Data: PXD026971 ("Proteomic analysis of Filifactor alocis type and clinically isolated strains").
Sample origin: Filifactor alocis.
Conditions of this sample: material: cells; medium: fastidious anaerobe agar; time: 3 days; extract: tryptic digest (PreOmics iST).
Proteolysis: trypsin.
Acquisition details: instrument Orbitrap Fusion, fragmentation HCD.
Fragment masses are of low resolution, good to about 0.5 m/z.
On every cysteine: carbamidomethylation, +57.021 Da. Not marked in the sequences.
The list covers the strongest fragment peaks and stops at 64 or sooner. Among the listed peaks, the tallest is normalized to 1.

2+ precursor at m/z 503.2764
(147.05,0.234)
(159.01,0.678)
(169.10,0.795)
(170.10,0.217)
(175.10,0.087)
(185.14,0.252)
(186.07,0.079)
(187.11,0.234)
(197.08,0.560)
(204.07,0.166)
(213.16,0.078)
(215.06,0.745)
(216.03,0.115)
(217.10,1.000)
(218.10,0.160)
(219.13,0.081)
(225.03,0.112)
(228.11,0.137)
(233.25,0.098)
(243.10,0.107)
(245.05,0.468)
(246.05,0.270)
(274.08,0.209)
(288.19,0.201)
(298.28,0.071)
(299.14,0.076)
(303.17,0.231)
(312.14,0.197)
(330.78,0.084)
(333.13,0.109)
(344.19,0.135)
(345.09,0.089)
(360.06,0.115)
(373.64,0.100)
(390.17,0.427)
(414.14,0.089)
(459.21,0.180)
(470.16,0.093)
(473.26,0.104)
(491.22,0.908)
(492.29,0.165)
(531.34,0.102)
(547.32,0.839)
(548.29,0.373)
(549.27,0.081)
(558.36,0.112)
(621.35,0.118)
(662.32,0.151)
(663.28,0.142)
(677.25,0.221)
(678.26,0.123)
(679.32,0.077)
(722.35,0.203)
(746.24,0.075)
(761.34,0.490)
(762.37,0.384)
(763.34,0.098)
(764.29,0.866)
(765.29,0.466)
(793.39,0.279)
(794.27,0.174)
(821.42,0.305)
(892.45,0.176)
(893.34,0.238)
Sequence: IMVDPFVGK, very high, 99%
Molecular formula: C47H76N10O12S
Calculated monoisotopic mass: 1004.5365 Da
Precursor mass error: +1.7 ppm
Intensity explained: 28%
Bond coverage: 7 of 8
Source protein: Elongation factor G (fusA, D6GR12)
Protein positions: 314-322
Protein's organism: Filifactor alocis
Interpreted peaks:
| m/z | ion |
|---|---|
| 147.05 | y1 +K |
| 204.07 | y2 +G |
| 303.17 | y3 +V |
| 547.32 | y5 +PF |
| 274.08 | y5++ |
| 662.32 | y6 +D |
| 761.34 | y7 +V |
| 892.45 | y8 +M |
| 245.05 | b2 +IM |
| 344.19 | b3 +V |
| 459.21 | b4 +D |
| 217.10 | a2 |
| 548.29 | y5 13C |